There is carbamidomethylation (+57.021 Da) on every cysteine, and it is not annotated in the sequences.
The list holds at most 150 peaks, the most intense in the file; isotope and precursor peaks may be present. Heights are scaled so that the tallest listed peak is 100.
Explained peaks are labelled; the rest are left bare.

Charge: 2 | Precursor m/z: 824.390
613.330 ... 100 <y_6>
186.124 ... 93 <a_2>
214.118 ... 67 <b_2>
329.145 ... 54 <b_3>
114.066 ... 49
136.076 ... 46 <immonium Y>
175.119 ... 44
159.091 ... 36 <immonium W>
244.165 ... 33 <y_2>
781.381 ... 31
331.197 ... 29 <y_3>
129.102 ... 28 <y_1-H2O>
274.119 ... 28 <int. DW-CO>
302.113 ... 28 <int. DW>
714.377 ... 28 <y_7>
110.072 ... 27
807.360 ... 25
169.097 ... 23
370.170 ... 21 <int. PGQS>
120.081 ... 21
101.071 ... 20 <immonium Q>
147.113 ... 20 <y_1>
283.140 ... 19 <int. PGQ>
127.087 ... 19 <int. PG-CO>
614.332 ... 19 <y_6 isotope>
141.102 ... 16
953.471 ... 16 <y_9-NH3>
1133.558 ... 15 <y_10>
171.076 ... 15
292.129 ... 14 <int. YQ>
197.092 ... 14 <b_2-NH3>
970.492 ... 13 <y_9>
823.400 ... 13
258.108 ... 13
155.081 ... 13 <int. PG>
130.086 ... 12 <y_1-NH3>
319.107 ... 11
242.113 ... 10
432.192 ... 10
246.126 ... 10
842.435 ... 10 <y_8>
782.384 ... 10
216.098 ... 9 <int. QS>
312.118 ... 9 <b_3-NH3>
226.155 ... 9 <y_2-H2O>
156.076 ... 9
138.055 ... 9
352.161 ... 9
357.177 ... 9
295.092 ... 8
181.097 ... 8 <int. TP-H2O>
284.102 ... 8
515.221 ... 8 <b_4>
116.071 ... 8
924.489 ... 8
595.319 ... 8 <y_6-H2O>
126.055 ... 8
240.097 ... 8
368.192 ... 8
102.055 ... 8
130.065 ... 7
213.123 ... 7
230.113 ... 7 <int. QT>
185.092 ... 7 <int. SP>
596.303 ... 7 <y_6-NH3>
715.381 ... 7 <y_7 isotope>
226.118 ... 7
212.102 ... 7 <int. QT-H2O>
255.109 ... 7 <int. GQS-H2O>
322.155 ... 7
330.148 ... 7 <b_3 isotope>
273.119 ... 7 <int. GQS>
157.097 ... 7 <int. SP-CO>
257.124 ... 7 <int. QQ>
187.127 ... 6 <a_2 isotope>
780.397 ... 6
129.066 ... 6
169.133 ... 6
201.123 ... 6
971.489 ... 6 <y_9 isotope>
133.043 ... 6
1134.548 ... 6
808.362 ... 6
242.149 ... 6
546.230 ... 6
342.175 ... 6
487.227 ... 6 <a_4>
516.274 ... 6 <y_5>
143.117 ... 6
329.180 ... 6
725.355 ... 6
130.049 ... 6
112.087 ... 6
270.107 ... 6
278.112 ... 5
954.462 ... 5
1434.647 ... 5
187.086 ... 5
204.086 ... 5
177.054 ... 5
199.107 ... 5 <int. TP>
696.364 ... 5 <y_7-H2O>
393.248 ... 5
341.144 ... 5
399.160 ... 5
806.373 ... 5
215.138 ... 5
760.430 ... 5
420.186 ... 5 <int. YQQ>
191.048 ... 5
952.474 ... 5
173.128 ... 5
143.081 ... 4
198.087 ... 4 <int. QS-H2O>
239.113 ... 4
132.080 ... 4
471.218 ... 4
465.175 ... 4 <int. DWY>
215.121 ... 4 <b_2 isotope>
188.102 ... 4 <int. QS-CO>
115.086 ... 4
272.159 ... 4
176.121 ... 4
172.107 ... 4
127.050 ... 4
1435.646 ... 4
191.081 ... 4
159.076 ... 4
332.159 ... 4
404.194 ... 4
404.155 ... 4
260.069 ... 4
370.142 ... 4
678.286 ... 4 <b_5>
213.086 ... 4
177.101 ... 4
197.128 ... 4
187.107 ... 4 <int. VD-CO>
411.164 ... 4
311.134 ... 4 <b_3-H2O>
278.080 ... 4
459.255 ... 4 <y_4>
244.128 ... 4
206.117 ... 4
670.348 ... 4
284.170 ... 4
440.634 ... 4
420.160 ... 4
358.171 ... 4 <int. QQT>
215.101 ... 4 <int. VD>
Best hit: NVDWYQQTPGQSPK
Confidence: 0.99
PTMs: none | Intensity explained: 57% | Cleavages seen: 12 of 13 | Neutral mass: 1646.765 Da | Residues whose order the peaks leave open: N1-V2

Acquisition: Organism(s): Rattus norvegicus. Recorded for this sample: method: nanoLC-MS/MS, data-dependent acquisition, label-free. The proteins underwent trypsin digestion.